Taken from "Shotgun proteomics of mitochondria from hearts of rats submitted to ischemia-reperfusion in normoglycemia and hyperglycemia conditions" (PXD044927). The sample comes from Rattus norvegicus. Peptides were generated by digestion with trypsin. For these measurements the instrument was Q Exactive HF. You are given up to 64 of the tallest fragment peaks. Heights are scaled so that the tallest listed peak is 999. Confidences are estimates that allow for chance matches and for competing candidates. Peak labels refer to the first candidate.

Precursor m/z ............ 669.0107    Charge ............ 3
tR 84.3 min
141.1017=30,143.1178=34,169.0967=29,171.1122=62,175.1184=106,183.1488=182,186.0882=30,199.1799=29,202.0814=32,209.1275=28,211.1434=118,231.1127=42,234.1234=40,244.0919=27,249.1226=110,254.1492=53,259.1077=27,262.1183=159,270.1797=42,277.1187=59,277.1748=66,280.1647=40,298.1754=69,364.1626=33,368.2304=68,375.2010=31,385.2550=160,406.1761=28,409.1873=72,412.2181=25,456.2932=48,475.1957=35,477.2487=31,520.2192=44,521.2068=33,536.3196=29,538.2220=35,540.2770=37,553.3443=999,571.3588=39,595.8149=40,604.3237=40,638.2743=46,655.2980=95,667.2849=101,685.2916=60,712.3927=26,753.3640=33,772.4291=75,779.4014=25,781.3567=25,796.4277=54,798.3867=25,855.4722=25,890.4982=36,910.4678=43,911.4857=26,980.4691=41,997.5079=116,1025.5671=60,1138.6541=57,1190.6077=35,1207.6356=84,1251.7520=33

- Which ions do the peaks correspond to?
  175.1184 y1+, 385.2550 y3+, 456.2932 y4+, 553.3443 y5+, 277.1748 y5++, 796.4277 y7+, 910.4678 y8+, 997.5079 y9+, 1207.6356 y11+, 604.3237 y11++, 277.1187 b2+, 538.2220 b4+, 685.2916 b5+, 798.3867 b6+, 368.2304 y3-NH3+, 536.3196 y5-NH3+, 779.4014 y7-NH3+, 980.4691 y9-NH3+, 1190.6077 y11-NH3+, 595.8149 y11-NH3++, 259.1077 b2-H2O+, 406.1761 b3-H2O+, 520.2192 b4-H2O+, 521.2068 b4-NH3+, 667.2849 b5-H2O+, 781.3567 b6-NH3+, 249.1226 a2+, 141.1017 int. PA-CO, 169.0967 int. PA, 183.1488 int. LP-CO, 202.0814 int. SN, 211.1434 int. LP, 234.1234 int. FN-CO, 244.0919 int. QD, 262.1183 int. FN, 280.1647 int. PLS-H2O, 298.1754 int. PLS, 375.2010 int. NFL, 409.1873 int. FFN, 412.2181 int. PLSN, 540.2770 int. PLSNQ, 655.2980 int. PLSNQD

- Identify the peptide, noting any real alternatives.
  - EFFNFLPLSNQDPAPIR (confidence 0.99)

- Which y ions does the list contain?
  y1, y3, y4, y5, y7, y8, y9 and y11.

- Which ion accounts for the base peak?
  Ion y5+ is the peak at m/z 553.3443: the last 5 residues (PAPIR), charge 1+.

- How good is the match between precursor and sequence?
  The expected m/z is 669.0108, making the error -0.1 ppm.